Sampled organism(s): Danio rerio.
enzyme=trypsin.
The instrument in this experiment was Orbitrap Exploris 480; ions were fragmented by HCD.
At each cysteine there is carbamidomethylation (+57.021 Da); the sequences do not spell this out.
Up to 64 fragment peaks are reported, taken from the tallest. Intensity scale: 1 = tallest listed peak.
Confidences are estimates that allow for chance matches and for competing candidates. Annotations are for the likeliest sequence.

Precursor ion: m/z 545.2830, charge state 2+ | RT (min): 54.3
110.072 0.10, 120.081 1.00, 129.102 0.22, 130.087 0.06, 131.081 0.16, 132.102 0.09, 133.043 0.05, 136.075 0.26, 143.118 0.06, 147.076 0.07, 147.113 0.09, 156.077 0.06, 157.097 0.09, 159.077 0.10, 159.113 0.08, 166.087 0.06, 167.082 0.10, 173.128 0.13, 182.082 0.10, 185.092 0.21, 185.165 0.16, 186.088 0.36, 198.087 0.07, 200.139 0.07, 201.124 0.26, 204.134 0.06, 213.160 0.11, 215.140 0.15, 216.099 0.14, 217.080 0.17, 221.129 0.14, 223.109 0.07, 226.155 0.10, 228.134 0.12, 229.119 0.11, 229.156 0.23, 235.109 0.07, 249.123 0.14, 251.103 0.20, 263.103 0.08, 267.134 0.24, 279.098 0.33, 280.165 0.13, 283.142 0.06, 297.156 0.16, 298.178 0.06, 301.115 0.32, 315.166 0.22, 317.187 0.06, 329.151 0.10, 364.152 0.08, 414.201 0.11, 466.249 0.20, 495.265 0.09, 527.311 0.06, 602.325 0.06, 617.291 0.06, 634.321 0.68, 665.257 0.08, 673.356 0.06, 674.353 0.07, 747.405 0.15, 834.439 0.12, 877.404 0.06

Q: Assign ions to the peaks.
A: {"166.087": "y1 +F", "634.321": "y5", "747.405": "y6 +I", "834.439": "y7 +S", "466.249": "y8(2+) +P", "159.077": "b2 +SA", "263.103": "y2-17", "617.291": "y5-17", "131.081": "a2", "228.134": "a3", "280.165": "int. PSI-18", "298.178": "int. PSI", "120.081": "Imm-F"}

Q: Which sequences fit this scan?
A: SAPSIPKENF
Conf.: 99%